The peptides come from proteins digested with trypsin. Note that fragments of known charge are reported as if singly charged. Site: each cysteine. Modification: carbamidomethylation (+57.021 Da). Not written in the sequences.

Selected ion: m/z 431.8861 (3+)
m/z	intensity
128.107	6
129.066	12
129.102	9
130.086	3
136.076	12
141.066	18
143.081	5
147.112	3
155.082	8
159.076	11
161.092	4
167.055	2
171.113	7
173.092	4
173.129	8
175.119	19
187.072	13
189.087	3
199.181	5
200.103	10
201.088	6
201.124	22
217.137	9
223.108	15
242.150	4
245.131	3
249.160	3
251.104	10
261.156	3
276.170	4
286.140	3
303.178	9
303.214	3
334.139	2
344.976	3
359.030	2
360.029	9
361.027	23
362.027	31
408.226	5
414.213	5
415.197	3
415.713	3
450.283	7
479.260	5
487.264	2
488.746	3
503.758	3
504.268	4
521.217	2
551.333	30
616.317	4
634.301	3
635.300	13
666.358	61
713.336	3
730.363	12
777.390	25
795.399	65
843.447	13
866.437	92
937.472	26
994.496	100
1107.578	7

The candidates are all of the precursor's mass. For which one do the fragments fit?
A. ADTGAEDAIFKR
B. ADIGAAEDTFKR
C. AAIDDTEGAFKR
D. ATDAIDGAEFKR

Chosen: B (ADIGAAEDTFKR).

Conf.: 99%
Assigned peaks: 175.119 (y1) | 303.214 (y2) | 450.283 (y3) | 551.333 (y4) | 276.170 (y4 2+) | 666.358 (y5) | 795.399 (y6) | 866.437 (y7) | 937.472 (y8) | 994.496 (y9) | 1107.578 (y10) | 187.072 (b2) | 777.390 (y6-H2O) | 488.746 (y9-H2O 2+) | 159.076 (a2) | 129.066 (internal GA) | 143.081 (internal AA) | 171.113 (internal IG) | 173.092 (internal AE-CO) | 200.103 (internal GAA) | 201.088 (internal AE) | 242.150 (internal IGA) | 286.140 (internal DIG)